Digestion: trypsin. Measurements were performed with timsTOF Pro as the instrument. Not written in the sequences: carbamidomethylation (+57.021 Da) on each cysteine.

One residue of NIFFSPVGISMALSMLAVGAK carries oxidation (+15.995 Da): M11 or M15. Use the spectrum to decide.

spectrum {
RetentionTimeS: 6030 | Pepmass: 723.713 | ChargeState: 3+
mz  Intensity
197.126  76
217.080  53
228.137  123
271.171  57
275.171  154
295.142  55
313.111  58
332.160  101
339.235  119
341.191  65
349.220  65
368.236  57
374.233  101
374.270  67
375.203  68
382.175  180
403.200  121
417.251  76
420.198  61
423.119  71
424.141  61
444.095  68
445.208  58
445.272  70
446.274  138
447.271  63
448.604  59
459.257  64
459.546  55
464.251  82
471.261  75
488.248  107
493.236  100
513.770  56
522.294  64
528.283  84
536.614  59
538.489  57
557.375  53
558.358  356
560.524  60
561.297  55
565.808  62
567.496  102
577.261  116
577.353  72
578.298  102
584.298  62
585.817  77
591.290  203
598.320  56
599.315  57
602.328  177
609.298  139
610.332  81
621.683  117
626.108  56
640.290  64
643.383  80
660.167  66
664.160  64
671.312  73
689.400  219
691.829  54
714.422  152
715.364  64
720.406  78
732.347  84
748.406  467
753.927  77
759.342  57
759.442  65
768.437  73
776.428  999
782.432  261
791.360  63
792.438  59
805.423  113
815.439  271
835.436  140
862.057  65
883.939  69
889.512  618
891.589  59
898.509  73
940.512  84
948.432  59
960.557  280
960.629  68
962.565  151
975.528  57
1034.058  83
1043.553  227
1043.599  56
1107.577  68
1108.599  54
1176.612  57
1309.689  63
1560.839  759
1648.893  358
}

Modification at M11 explains y8 at 776.428, y9 at 889.512 and y10 at 960.557; modification at M15 does not. The peptide is NIFFSPVGISM[Oxidation]ALSMLAVGAK, with the modification on M11.

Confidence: 90%
Labelled peaks: 275.171 (y3 +GAK), 374.233 (y4 +V), 445.272 (y5 +A), 558.358 (y6 +L), 689.400 (y7 +M), 776.428 (y8 +S), 889.512 (y9 +L), 960.557 (y10 +A), 1107.577 (y11 +M[Oxidation]), 1560.839 (y16), 228.137 (b2 +NI), 375.203 (b3 +F), 609.298 (b5 +FS), 805.423 (b7 +PV), 975.528 (b9 +GI), 271.171 (y6-NH3++), 1176.612 (y12-H2O), 815.439 (y17-H2O++), 591.290 (b5-H2O), 332.160 (internal FSP), 382.175 (internal FFS), 403.200 (internal ALSM)